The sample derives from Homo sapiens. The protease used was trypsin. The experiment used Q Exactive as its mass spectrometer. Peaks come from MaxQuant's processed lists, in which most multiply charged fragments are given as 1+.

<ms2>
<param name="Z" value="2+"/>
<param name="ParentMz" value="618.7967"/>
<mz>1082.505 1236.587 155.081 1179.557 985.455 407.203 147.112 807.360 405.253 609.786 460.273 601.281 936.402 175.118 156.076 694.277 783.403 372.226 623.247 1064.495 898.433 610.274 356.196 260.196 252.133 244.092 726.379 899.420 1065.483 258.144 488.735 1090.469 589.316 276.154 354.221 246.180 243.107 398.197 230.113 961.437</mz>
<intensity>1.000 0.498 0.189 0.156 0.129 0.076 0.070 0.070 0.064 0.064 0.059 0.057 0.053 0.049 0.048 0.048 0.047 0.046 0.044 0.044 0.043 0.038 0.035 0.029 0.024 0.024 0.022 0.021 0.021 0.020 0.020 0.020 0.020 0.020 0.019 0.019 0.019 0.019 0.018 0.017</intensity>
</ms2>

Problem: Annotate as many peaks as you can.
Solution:
147.112 y1
276.154 y2
460.273 y4
589.316 y5
726.379 y6
783.403 y7
985.455 y9
1082.505 y10
1179.557 y11
155.081 b2
252.133 b3
961.437 b10
1090.469 b11
258.144 y2-H2O
1064.495 y10-H2O
1065.483 y10-NH3
609.786 parent-H2O 2+
1236.587 parent

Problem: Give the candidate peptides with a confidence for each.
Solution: {"GPPSDGHEALEK": "99%"}

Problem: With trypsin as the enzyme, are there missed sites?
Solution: No missed sites.